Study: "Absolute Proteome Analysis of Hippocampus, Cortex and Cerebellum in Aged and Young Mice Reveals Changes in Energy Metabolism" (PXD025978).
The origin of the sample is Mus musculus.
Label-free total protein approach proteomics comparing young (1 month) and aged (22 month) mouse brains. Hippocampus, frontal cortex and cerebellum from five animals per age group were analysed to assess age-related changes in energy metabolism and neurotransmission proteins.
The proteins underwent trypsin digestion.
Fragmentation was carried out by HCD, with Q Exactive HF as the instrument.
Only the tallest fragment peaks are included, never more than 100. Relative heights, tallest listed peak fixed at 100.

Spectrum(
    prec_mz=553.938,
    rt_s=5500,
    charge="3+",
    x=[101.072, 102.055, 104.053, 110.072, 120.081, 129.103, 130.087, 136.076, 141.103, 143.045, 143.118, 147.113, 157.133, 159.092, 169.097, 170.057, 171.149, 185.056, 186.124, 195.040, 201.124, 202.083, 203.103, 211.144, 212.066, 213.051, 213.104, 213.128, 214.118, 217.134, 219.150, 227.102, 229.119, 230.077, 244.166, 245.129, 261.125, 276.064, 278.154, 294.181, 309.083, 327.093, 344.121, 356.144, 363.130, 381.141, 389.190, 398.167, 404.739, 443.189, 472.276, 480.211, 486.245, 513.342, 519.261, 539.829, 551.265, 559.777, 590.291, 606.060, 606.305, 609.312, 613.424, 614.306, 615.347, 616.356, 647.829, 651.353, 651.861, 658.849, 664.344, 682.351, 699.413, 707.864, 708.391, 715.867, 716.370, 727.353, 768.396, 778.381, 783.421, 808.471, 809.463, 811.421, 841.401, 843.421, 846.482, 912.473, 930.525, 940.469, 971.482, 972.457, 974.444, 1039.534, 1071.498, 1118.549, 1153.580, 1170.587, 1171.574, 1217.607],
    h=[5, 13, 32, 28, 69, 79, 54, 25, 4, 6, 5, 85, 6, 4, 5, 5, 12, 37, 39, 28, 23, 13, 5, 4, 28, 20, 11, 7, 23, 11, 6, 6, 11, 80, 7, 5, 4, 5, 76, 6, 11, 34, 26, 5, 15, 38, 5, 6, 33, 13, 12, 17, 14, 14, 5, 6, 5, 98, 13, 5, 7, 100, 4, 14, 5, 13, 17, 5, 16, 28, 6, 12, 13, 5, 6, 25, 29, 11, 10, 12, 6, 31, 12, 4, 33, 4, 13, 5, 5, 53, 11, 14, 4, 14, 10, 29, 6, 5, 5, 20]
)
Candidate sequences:
* DNNVVFNRFFEMK: near certain
Formula: C75H110N20O21S | Calculated mass: 1658.7875 Da | Explained intensity: 56% | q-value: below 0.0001 | Source protein: Mitochondrial import inner membrane translocase subunit TIM44 (Timm44, O35857) | Position in protein: 250-262 | Measured neutral mass: 1658.792 Da | Stretches of unproven order: D1-N2, N7-E11
Peaks accounted for: 147.113: y1 | 278.154: y2 | 971.482: y7 | 486.245: y7++ | 1118.549: y8 | 559.777: y8++ | 1217.607: y9 | 609.312: y9++ | 658.849: y10++ | 715.867: y11++ | 230.077: b2 | 344.121: b3 | 443.189: b4 | 129.103: y1-H2O | 130.087: y1-NH3 | 261.125: y2-NH3 | 389.190: y3-H2O | 551.265: y8-NH3++ | 212.066: b2-H2O | 213.051: b2-NH3 | 327.093: b3-NH3 | 202.083: a2 | 186.124: NV-CO internal | 214.118: NV internal | 102.055: imm. E | 104.053: imm. M | 120.081: imm. F | 716.370: y11++ iso1